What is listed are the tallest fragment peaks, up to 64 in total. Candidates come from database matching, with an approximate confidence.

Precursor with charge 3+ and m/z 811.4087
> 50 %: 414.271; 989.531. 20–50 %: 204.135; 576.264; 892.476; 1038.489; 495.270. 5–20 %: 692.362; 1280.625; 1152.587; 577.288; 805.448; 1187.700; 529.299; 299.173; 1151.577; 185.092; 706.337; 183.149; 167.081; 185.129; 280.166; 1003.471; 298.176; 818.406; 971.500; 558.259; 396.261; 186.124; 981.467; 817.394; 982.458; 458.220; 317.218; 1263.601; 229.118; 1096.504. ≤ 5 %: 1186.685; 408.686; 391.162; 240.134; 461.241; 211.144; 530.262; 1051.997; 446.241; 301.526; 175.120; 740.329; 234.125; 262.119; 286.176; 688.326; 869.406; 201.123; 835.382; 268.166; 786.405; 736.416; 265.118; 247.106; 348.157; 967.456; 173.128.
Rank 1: ALNFEKDYGIEYPSLYDPIGK, 70% / AINFEKDYGIEYPSLYDPIGK, 25%
Mass alone cannot separate the I and L versions.
Observed mass: 2431.204 Da
Peak labels for the first candidate:
167.081 → int PS-H2O
173.128 → int SL-CO
183.149 → int PI-CO
185.092 → int PS
185.129 → b2
186.124 → y2-H2O
201.123 → int SL
204.135 → y2
211.144 → int PI
234.125 → int NF-CO
262.119 → int NF
268.166 → int PIG
280.166 → int PSL-H2O
298.176 → int PSL
299.173 → b3
317.218 → y3
348.157 → int YPS
391.162 → int NFE
396.261 → y4-H2O
414.271 → y4
446.241 → b4
461.241 → int YPSL
495.270 → y9++
529.299 → y5
558.259 → b5-NH3
576.264 → int PSLYD
692.362 → y6
805.448 → y7
818.406 → b7
892.476 → y8
981.467 → b8
989.531 → y9
1038.489 → b9
1151.577 → b10
1152.587 → y10
1263.601 → b11-NH3
1280.625 → b11

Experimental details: Species of origin: Streptomyces peucetius subsp. caesius. The proteins were cleaved with trypsin. Spectra were acquired by HCD fragmentation; the instrument was Q Exactive HF.